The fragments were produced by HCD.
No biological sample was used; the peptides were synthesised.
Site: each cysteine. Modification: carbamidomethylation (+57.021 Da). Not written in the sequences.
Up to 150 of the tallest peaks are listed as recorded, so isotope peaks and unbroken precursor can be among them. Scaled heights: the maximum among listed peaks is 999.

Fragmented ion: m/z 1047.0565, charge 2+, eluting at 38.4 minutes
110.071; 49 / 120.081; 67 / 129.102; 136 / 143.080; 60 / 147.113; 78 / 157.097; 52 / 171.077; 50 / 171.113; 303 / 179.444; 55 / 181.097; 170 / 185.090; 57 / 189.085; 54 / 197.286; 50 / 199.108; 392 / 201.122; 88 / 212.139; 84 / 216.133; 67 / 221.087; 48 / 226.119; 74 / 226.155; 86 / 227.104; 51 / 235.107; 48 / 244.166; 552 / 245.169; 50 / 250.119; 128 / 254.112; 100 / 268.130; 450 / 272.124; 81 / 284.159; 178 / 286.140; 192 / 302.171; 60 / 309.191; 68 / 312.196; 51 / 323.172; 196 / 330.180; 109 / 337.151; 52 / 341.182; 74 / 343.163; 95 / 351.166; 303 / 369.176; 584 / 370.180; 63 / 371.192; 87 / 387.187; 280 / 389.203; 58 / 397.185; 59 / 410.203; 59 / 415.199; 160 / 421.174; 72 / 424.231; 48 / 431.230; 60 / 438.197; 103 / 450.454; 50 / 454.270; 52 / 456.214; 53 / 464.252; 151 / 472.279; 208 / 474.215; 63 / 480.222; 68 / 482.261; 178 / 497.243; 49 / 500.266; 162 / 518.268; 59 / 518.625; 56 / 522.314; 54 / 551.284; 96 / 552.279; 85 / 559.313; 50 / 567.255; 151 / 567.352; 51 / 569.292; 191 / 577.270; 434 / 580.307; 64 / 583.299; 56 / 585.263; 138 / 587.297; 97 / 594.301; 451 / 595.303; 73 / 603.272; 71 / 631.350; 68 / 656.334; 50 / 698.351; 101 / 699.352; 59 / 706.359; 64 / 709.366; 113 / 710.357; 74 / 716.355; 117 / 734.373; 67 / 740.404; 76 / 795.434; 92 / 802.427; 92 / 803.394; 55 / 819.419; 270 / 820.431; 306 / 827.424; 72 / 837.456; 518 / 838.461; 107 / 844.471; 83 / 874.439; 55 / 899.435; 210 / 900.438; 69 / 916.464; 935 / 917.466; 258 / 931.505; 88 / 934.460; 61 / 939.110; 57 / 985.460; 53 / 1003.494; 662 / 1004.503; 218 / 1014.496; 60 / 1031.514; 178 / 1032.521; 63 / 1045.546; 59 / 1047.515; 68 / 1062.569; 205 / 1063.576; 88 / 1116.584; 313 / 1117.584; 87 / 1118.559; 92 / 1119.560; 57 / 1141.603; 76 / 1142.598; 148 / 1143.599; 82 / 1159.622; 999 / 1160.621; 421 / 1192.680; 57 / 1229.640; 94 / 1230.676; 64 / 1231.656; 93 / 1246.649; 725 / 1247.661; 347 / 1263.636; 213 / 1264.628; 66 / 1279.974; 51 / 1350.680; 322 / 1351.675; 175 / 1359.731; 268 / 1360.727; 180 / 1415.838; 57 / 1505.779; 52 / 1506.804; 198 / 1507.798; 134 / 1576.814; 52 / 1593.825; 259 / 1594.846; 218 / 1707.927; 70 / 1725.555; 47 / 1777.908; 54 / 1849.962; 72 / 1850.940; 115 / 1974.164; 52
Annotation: y10 = 1159.622; y11 = 1246.649; b4-H2O = 369.176; y2 = 244.166; y7 = 837.456; int. PPRQD = 594.301; b3-H2O = 268.130; y10 isotope = 1160.621; b2 = 199.108; y11 isotope = 1247.661; y7-NH3 = 820.431; a2 = 171.113; b4 = 387.187; y12 = 1359.731; y14 = 1593.825; a5 = 472.279; y9 = 1062.569; y13 = 1506.804; int. PPQ = 323.172; b3 = 286.140; b6-H2O = 569.292; y12 isotope = 1360.727; int. STL-H2O = 284.159; b5-H2O = 482.261; b2-H2O = 181.097; b5 = 500.266; y10-NH3 = 1142.598; y1-H2O = 129.102; y13 isotope = 1507.798; b7-H2O = 716.355; y7 isotope = 838.461; b6 = 587.297; y11-NH3 = 1229.640; y9 isotope = 1063.576; int. LS = 201.122; y2-H2O = 226.155; y10-NH3 isotope = 1143.599; y1 = 147.113; y6 = 740.404; y10-H2O = 1141.603; y3-H2O = 341.182; int. PQ = 226.119; int. PPRQD isotope = 595.303; b17 = 1849.962; Imm-F = 120.081; b7 = 734.373; y10^2+ = 580.307; b4-H2O isotope = 370.180; int. STL = 302.171; int. SPPQ = 410.203; int. STLS = 389.203; int. SP = 185.090; int. TS = 189.085; int. SP-CO = 157.097; y14-NH3 = 1576.814; int. TS-H2O = 171.077; y2 isotope = 245.169; int. PRQD = 497.243; int. SF = 235.107
Sequence: PTSTLSFISPPQPPRQDPK (confidence 0.99)
PTMs: none
Theoretical neutral mass: 2092.0953 Da
Precursor error: +1.5 ppm
Measured neutral mass: 2092.098 Da